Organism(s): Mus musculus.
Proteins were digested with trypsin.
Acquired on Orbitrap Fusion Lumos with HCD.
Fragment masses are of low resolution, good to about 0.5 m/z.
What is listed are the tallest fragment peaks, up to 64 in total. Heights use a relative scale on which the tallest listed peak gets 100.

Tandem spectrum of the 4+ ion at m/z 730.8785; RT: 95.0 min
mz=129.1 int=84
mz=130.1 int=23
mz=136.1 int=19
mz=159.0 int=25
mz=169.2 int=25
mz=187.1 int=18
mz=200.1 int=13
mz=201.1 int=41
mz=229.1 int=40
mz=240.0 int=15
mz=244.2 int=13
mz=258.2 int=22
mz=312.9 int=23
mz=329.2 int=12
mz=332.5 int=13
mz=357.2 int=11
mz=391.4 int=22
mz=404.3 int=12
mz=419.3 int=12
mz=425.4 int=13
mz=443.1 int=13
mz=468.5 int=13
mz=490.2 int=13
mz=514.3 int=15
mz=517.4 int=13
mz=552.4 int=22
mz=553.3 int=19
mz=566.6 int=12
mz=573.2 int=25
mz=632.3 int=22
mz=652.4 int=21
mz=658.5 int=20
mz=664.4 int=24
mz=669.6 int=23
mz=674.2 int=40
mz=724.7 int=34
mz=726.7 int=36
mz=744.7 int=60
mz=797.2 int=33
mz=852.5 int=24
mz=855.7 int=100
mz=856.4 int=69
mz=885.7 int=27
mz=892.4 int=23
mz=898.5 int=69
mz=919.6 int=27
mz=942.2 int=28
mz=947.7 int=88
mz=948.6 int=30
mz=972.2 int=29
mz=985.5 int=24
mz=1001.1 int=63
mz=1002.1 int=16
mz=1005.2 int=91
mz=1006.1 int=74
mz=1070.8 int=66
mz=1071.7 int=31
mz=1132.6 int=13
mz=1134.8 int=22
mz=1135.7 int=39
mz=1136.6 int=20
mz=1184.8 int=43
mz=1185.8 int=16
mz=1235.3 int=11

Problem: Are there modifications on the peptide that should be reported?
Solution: No.

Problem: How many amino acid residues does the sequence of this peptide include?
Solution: It has 24 residues.

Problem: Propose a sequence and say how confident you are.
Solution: VEKPVVEMDGDEMTRIIWQFIKEK
ID confidence: very high, 99%

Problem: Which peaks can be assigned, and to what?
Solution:
| m/z | ion |
|---|---|
| 855.7 | y21+++ |
| 1005.2 | y16++ |
| 947.7 | y15++ |
| 129.1 | y1-H2O |
| 898.5 | y22+++ |
| 1070.8 | y17++ |
| 1184.8 | y19++ |
| 201.1 | a2 |
| 229.1 | b2 |
| 726.7 | precursor-H2O++++ |
| 797.2 | y12++ |
| 972.2 | b17++ |
| 573.2 | b15+++ |
| 159.0 | Imm-W |
| 664.4 | y5 |
| 391.4 | b7++ |
| 632.3 | y15+++ |
| 258.2 | y2-H2O |
| 652.4 | b6 |
| 514.3 | b9++ |
| 517.4 | y4 |
| 329.2 | a3 |
| 404.3 | y3 |
| 357.2 | b3 |

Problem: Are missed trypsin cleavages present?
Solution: 2 (after R15 and K22).